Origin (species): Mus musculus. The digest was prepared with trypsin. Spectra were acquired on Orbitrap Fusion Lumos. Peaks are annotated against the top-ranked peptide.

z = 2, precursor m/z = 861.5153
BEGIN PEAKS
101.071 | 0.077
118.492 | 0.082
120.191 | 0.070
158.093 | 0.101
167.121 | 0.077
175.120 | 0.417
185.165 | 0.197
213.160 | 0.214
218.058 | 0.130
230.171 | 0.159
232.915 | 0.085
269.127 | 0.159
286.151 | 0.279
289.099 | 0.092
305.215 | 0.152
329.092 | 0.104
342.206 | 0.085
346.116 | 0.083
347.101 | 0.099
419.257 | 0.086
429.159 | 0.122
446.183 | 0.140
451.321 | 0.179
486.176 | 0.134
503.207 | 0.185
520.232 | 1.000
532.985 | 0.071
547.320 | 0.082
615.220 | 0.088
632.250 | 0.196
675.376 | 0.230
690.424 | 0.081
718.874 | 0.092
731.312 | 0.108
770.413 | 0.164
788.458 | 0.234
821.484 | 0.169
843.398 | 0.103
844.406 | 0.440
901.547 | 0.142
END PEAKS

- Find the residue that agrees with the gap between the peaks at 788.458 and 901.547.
  Here the gap is 113.089, a match for leucine or isoleucine (L/I) with its residue mass of 113.084.

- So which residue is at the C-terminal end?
  It is lysine (K).

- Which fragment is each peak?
  imm Q (101.07); cleaved tag (305.22); b1 (419.26); y1 (451.32); b2 (547.32); b3 (675.38); y3-NH3 (690.42); b4 (788.46); y4 (821.48); b5 (901.55)

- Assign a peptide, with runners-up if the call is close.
  (+304.21)-NQQLINQQK(+304.21)
Posterior probability: 0.98

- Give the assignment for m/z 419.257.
  The peak at m/z 419.257 is b1: the first residue (N), charge 1+.

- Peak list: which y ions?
  y1 and y4.

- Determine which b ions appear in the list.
  b1, b2, b3, b4 and b5.

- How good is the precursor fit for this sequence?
  The calculated value is m/z 861.5113, and the resulting error is +4.6 ppm.